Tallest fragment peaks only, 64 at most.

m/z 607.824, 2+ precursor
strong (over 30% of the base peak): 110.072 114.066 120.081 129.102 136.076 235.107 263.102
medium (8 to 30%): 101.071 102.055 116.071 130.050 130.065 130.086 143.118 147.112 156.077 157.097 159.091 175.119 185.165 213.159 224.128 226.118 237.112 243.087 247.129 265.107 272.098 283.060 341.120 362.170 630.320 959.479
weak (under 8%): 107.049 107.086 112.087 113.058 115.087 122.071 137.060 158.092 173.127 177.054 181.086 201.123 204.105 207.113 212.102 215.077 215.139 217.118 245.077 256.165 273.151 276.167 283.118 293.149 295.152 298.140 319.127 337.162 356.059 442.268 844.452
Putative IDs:
1. (carb)-LVDTLPQETR 90%
Modified residues: carbamylation on the N-terminus
Formula: C51H87N15O19
Theoretical neutral mass: 1213.6303 Da
Intensity explained: 21%
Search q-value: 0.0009
Residues the ladder does not order: T4-L5, P6-E8
Identified fragments:
imm Q	101.071
imm E	102.055
imm R-17	112.087
a1	129.102
b1	157.097
y1-17	158.092
y1	175.119
b2	256.165
y2	276.167
y5	630.320
y7	844.452
y8	959.479

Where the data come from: Derived from Rattus norvegicus. Enzyme used for proteolysis: trypsin.